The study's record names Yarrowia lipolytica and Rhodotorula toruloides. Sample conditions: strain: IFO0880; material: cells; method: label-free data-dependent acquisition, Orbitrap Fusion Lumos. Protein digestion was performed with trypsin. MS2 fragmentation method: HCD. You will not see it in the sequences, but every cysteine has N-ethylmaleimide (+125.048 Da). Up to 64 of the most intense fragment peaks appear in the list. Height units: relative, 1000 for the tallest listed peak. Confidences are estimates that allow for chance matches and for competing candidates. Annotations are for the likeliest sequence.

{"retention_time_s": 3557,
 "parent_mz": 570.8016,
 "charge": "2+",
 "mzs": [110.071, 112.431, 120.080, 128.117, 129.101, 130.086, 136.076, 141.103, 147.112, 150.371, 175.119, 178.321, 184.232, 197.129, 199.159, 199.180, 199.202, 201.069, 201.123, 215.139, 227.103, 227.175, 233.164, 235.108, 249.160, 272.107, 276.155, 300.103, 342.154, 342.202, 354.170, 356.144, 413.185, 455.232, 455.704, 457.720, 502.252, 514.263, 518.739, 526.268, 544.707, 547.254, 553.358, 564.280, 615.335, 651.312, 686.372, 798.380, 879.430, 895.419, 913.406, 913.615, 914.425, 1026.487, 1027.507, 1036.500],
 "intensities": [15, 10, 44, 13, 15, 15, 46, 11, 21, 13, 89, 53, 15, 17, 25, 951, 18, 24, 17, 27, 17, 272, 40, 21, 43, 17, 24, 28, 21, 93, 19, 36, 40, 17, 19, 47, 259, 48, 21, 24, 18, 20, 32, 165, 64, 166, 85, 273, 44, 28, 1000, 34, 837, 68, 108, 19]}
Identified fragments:
129.101 → y1-H2O
130.086 → y1-NH3
147.112 → y1
199.180 → a2
227.103 → internal PE
227.175 → b2
272.107 → internal CA-CO
276.155 → y2
300.103 → internal CA
356.144 → internal PEE
413.185 → internal ICA
455.232 → b3
457.720 → y7^2
502.252 → y4
514.263 → y8^2
526.268 → b4
615.335 → y5
686.372 → y6
914.425 → y7
1027.507 → y8
ID: IICALPEEK
Reliability: 99%
Modified residues: only the fixed ones
Molecular formula: C51H85N11O16S
Calculated mass: 1139.5896 Da
Precursor mass error: -0.9 ppm
Explained intensity: 53%
Observed mass: 1139.589 Da
Specificity: one end was not made by the enzyme
Residues whose order the peaks leave open: P6-E7